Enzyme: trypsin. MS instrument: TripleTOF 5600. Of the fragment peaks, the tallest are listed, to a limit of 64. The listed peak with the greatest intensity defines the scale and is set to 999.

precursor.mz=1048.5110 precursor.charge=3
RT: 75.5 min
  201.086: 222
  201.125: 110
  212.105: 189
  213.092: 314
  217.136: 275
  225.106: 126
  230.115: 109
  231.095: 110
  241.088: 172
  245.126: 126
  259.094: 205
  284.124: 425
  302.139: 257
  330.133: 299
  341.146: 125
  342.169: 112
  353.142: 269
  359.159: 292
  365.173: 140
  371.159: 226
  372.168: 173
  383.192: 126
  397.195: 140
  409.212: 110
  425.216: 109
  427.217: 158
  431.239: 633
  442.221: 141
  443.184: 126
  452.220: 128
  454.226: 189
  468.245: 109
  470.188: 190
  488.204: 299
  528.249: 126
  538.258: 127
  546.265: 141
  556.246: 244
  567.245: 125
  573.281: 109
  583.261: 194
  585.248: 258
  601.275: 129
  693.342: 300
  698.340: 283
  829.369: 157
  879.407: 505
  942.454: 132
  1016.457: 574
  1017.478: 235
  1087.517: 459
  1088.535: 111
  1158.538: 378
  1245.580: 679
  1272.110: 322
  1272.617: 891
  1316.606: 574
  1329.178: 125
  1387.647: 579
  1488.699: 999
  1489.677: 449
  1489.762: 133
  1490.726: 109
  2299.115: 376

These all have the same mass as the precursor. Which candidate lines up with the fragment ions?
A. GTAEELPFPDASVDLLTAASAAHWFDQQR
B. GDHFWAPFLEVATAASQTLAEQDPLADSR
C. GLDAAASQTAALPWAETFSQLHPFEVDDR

It's A: GTAEELPFPDASVDLLTAASAAHWFDQQR. Series b and y, matched ions: 19 for A, 0 for B and 0 for C.

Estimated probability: 0.99
Ions assigned: 431.239 y3 +QQR, 546.265 y4 +D, 693.342 y5 +F, 879.407 y6 +W, 1016.457 y7 +H, 1087.517 y8 +A, 1158.538 y9 +A, 1245.580 y10 +S, 1316.606 y11 +A, 1387.647 y12 +A, 1488.699 y13 +T, 2299.115 y21, 1272.110 y23 2+ +PF, 230.115 b3 +GTA, 359.159 b4 +E, 488.204 b5 +E, 601.275 b6 +L, 698.340 b7 +P, 942.454 b9 +FP, 528.249 y4-H2O, 212.105 b3-H2O, 341.146 b4-H2O, 470.188 b5-H2O, 583.261 b6-H2O, 201.086 internal AE, 259.094 internal EE, 284.124 internal PDA, 330.133 internal AEE, 371.159 internal PDAS, 1272.617 y23 2+ isotope